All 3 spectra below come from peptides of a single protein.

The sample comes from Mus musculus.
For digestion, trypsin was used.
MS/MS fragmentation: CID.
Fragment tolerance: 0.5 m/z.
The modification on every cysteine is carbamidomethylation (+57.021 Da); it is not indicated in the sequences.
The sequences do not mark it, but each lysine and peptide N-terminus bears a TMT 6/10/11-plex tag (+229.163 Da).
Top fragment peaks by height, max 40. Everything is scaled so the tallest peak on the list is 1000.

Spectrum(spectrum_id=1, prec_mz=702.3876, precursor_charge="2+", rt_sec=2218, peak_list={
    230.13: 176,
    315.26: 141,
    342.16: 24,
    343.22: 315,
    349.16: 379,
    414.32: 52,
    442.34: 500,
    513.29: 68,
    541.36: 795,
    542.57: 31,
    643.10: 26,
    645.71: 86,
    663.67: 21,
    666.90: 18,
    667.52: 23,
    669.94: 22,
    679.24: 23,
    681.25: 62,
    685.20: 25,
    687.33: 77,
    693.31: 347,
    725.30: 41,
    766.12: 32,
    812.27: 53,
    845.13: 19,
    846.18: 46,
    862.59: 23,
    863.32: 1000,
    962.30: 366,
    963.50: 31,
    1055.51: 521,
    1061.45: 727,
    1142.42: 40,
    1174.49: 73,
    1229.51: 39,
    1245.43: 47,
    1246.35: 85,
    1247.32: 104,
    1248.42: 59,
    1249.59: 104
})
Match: IVVPSSQDSSR 0.99
Peak labels: {"863.32": "y8", "541.36": "b3", "1061.45": "y10", "1055.51": "b8", "442.34": "b2", "349.16": "y3", "962.30": "y9", "693.31": "prec-H2O^2+", "343.22": "b1", "315.26": "a1", "513.29": "a3", "414.32": "a2", "725.30": "b5", "1142.42": "b9", "1229.51": "b10", "766.12": "y7", "963.50": "y9 13C", "679.24": "y6"}

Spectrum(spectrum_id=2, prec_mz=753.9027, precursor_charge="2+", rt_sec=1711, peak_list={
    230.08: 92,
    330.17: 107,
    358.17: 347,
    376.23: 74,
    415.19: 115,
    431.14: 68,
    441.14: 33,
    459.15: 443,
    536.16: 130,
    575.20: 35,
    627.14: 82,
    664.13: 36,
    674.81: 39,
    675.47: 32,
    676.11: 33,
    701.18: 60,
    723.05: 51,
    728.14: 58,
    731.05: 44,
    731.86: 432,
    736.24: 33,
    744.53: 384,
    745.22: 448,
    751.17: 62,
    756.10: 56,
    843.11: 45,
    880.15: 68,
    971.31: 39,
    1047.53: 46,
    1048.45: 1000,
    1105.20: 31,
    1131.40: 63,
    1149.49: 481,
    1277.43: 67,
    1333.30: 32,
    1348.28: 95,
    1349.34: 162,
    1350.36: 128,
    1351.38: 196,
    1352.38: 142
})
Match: QTPAESQCK 0.99
Peak labels: {"1048.45": "y7", "1149.49": "y8", "745.22": "prec-H2O^2+", "459.15": "b2", "358.17": "b1 or y1-H2O", "536.16": "y2", "330.17": "a1", "627.14": "b4", "431.14": "a2", "751.17": "y4", "971.31": "b7", "664.13": "y3", "575.20": "y8^2+", "441.14": "b2-H2O"}

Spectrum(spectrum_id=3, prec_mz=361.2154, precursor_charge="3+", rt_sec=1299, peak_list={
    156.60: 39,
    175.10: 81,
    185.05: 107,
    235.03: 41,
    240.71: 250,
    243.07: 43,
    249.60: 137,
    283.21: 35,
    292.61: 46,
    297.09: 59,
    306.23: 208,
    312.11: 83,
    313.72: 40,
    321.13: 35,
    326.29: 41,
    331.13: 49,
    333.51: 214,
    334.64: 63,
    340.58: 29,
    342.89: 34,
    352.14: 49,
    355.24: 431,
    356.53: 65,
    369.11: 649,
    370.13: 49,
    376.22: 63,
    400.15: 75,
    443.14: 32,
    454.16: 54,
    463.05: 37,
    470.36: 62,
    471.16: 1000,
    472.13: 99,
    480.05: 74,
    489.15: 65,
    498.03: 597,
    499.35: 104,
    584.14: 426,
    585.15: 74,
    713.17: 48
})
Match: VAALEGHR 0.99
Peak labels: {"471.16": "b3", "369.11": "y3", "498.03": "y4", "355.24": "prec-H2O^3+", "584.14": "b4", "240.71": "y4-H2O^2+", "306.23": "y5^2+", "249.60": "y4^2+", "185.05": "y3^2+", "472.13": "b3 13C", "312.11": "y2", "175.10": "y1", "400.15": "b2", "585.15": "b4 13C", "370.13": "y3 13C", "292.61": "b4^2+", "443.14": "a3"}

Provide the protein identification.
Ankyrin repeat domain 50 (Ankrd50, F7BE84).

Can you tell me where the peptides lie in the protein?
VAALEGHR (882-889), QTPAESQCK (1283-1291), IVVPSSQDSSR (1292-1302).

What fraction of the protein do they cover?
They cover 2% of the protein, 28 of its 1390 residues.